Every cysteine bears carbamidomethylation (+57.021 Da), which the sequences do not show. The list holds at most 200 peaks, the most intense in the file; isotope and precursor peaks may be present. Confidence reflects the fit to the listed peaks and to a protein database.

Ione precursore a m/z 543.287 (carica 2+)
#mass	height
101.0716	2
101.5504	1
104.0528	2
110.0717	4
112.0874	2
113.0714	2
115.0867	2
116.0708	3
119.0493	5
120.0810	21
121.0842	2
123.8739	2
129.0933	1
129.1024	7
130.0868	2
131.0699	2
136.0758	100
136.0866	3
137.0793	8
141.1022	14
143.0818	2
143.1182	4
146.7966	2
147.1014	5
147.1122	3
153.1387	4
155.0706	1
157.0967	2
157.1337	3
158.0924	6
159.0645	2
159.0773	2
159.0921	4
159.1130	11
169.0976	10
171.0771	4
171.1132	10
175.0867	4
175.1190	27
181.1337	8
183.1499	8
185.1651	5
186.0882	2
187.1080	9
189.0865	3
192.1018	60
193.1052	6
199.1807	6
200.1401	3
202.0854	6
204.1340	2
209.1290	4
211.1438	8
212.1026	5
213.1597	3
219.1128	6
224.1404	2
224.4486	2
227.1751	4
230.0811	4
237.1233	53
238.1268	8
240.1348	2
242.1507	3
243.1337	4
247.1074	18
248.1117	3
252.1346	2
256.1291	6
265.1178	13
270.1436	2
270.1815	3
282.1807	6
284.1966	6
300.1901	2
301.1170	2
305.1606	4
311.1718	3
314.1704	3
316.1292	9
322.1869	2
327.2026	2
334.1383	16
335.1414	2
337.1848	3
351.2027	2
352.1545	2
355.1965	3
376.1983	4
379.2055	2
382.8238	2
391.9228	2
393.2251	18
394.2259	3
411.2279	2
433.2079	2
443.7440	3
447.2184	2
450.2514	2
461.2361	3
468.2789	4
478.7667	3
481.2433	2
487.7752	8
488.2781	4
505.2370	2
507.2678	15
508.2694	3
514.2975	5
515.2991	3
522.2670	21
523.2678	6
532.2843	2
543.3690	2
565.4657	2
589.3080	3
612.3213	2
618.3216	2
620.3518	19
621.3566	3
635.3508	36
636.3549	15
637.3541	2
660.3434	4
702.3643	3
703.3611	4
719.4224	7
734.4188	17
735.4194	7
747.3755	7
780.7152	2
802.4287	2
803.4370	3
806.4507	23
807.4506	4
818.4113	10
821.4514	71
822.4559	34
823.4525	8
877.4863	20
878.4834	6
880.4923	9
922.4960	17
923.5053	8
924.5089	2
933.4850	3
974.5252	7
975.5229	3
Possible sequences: {"YTSVLEAFR": 0.99}
Modified residues: none | Chemical formula: C50H76N12O15 | Calculated monoisotopic mass: 1084.5553 Da | Share of listed intensity explained: 57% | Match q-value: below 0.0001 | Source protein: Uncharacterized protein (CHLRE_16g654800v5, A0A2K3CT47) | Location: 3159-3167 | Organism: Chlamydomonas reinhardtii | Measured neutral mass: 1084.559 Da
Peaks accounted for: Y immonium (136.0758), y7 (821.4514), a2 (237.1233), y5 (635.3508), y7 13C (822.4559), y1 (175.1190), y4 (522.2670), F immonium (120.0810), b2-H2O (247.1074), y3 (393.2251), y8 (922.4960), y6 (734.4188), b3-H2O (334.1383), y5 13C (636.3549), b2 (265.1178), SV-CO internal (159.1130), SV-H2O internal (169.0976), SV internal (187.1080), Y immonium 13C (137.0793), a2 13C (238.1268), y7 13C2 (823.4525), y8 13C (923.5053), y6 13C (735.4194), y4 13C (523.2678), SVL-H2O internal (282.1807), AF internal (219.1128), y1-NH3 (158.0924), VL-CO internal (185.1651), y2-NH3 (305.1606), LE internal (243.1337), TS-H2O internal (171.0771), y3-NH3 (376.1983), y3 13C (394.2259), y7-H2O (803.4370), LEAF internal (461.2361), VL internal (213.1597), LEA internal (314.1704), TS internal (189.0865), b2-H2O 13C (248.1117), SVL internal (300.1901), b3-H2O 13C (335.1414), y4-NH3 (505.2370), y2 (322.1869), b4-H2O (433.2079), R-NH3 immonium (112.0874), y5 13C2 (637.3541), F immonium 13C (121.0842), y7²⁺ (411.2279), y5-NH3 (618.3216), y8 13C2 (924.5089)

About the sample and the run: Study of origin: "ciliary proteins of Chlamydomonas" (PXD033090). This sample is of Chlamydomonas reinhardtii origin. The peptides result from digestion with trypsin. Mass spectrometer: Q Exactive HF. Fragmentation method: HCD.